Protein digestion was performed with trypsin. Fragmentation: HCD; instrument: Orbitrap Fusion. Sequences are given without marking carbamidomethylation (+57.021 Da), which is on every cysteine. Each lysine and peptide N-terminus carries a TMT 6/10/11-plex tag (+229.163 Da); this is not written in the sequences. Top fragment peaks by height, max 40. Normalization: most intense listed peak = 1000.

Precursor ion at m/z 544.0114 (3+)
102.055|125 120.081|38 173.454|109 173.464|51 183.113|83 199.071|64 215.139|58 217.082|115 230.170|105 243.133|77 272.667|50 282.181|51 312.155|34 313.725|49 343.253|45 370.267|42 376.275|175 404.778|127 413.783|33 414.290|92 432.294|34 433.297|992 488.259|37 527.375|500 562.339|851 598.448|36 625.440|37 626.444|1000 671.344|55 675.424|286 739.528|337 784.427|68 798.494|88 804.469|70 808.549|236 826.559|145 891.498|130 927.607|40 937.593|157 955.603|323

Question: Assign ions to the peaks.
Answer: 376.275 is y1 | 433.297 is y2 | 562.339 is y3 | 675.424 is y4 | 804.469 is y5 | 891.498 is y6 | 343.253 is b1 | 414.290 is b2 | 527.375 is b3 | 626.444 is b4 | 739.528 is b5 | 826.559 is b6 | 955.603 is b7 | 272.667 is y3-H2O++ | 808.549 is b6-H2O | 937.593 is b7-H2O | 598.448 is a4 | 927.607 is a7 | 199.071 is internal SE-H2O | 215.139 is internal EL-CO | 217.082 is internal SE | 243.133 is internal EL | 102.055 is immonium E | 230.170 is intact tag

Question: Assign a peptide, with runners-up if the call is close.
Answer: LALVISELEGK [confident, 99%]